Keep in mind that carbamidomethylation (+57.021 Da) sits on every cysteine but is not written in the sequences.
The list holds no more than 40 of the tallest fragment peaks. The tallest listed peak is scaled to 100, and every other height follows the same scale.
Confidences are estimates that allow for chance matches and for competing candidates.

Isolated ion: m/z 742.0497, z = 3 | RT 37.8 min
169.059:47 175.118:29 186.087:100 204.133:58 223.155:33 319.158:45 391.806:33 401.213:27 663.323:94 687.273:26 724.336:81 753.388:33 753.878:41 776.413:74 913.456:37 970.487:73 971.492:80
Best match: GQVPSHLHGSTPIHLGATAGMR
Probability correct: 0.90
Could also be: -
PTMs: none
Chemical formula: C95H154N32O28S
Monoisotopic mass: 2223.1331 Da
Error: -2.6 ppm
Matched intensity: 53%
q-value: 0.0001
Taxon: Homo sapiens
Measured neutral mass: 2223.127 Da
Labelled peaks:
m/z 169.059: b2-NH3
m/z 175.118: y1
m/z 186.087: b2
m/z 663.323: y7
m/z 753.388: y15++
m/z 776.413: y8
m/z 913.456: b9
m/z 970.487: y19++

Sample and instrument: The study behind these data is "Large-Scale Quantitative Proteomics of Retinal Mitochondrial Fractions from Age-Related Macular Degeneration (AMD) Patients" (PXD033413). Organism: Homo sapiens. The sample: material: retinal pigment epithelium, organelle-enriched fraction; clinical group: no AMD (Minnesota Grading System stage 1). Digestion enzyme: trypsin. Data acquired on Orbitrap Fusion Lumos.